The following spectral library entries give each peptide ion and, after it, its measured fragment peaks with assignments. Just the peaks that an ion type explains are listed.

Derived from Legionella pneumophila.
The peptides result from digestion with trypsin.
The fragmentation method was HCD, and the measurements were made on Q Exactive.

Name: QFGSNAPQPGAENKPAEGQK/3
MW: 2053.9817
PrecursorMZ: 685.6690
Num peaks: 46
101.071 16 a1
117.066 7 int GS-CO
120.081 9 imm. F
129.102 16 y1-H2O
130.086 5 y1-NH3
145.061 5 int GS
147.113 11 y1
155.081 5 int PG
198.124 12 int PQ-CO
202.082 5 int SN
226.118 74 int PQ
248.139 36 a2
258.124 7 b2-H2O
259.109 17 b2-NH3
276.134 9 b2
316.129 9 b3-NH3
330.140 9 int GSNA
332.192 16 y3
355.161 11 int PGAE
403.161 7 b4-NH3
516.220 10 b5-H2O
517.204 8 b5-NH3
564.785 6 y11 2+
580.273 5 int PQPGAE
587.257 41 b6-H2O
588.240 40 b6-NH3
597.299 16 int PGAENK
604.307 6 y12-H2O 2+
604.799 6 y12-NH3 2+
605.268 7 b6
613.312 100 y12 2+
629.325 50 y6
668.829 10 y13-NH3 2+
679.664 20 p-H2O 3+
725.868 46 y14 2+
757.421 7 y7
761.386 13 y15 2+
812.368 27 b8-H2O
871.462 11 y8
890.434 15 y18 2+
1000.505 9 y9
1071.540 7 y10
1128.566 8 y11
1208.595 6 y12-NH3
1225.617 74 y12
1450.730 7 y14
Estimated confidence: 0.99

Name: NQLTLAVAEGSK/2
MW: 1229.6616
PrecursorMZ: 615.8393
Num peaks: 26
101.071 7 imm. Q
129.102 19 y1-H2O
147.113 9 y1
171.113 6 int AV
185.128 6 int LA
187.144 9 int LT-CO
197.128 11 int LT-H2O
215.114 7 a2
215.139 10 int LT
226.082 47 b2-NH3
243.109 100 b2
291.166 19 y3
339.166 7 b3-NH3
356.192 32 b3
402.198 5 y4-H2O
420.208 15 y4
439.230 9 b4-H2O
440.214 7 b4-NH3
457.239 6 b4
491.246 37 y5
590.315 26 y6
661.351 49 y7
774.436 43 y8
875.483 76 y9
970.559 6 y10-H2O
988.567 63 y10
Estimated confidence: 0.99

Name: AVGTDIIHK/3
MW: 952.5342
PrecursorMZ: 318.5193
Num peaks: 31
110.072 28 imm. H
129.103 13 y1-H2O
130.087 8 y1-NH3
131.082 27 int GT-CO
141.066 13 int GT-H2O
143.118 100 a2
147.113 15 y1
157.098 3 int VG
159.077 17 int GT
171.113 16 b2
201.124 10 int DI-CO
217.082 4 int TD
229.119 3 int DI
251.151 13 int IH
256.093 11 int GTD-H2O
266.162 17 y2-H2O
274.104 7 int GTD
284.172 31 y2
363.712 4 y6 2+
364.235 4 int IIH
379.246 3 y3-H2O
383.217 5 y7-H2O 2+
387.188 4 int GTDI
392.222 5 y7 2+
397.256 20 y3
479.262 6 int DIIH
510.341 13 y4
607.357 4 y5-H2O
625.368 34 y5
726.416 3 y6
783.438 8 y7
Estimated confidence: 0.99